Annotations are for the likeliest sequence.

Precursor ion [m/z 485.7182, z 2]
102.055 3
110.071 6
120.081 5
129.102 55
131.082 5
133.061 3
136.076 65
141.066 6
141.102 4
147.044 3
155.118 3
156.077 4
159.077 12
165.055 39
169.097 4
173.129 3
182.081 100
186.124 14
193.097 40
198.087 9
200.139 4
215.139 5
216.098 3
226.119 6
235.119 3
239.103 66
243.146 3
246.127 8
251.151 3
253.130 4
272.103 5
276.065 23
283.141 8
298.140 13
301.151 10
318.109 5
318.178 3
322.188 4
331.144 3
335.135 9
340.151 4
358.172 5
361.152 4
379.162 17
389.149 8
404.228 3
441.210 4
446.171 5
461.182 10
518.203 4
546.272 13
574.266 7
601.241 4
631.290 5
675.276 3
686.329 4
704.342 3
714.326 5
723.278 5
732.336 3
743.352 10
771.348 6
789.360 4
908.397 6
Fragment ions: 182.081 = y1, 239.103 = y2, 136.076 = imm. Y, 276.065 = int(DC[Carbamidomethyl]), 379.162 = y4-H2O, 186.124 = b2, 546.272 = a5, 159.077 = int(GT), 301.151 = b3, 461.182 = b4, 198.087 = int(GTG-H2O), 389.149 = int(DC[Carbamidomethyl]L), 283.141 = b3-H2O, 574.266 = b5, 141.066 = int(GT-H2O), 771.348 = b8-H2O, 714.326 = b7-H2O, 446.171 = int(DC[Carbamidomethyl]LG), 631.290 = b6, 131.082 = int(GT-CO), 789.360 = b8, 169.097 = b2-NH3, 340.151 = y3, 732.336 = b7, 331.144 = int(C[Carbamidomethyl]LG), 704.342 = a7, 216.098 = int(GTG)
Proposed peptide: GKDC[Carbamidomethyl]LGTGY
Estimated confidence: 0.99
PTMs: carbamidomethylation on C4 | Elemental formula: C40H63N11O15S | Precursor mass error: -0.8 ppm | Share of listed intensity explained: 59% | Measured neutral mass: 969.422 Da

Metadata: The sample is from Caenorhabditis elegans. Proteolysis: chymotrypsin.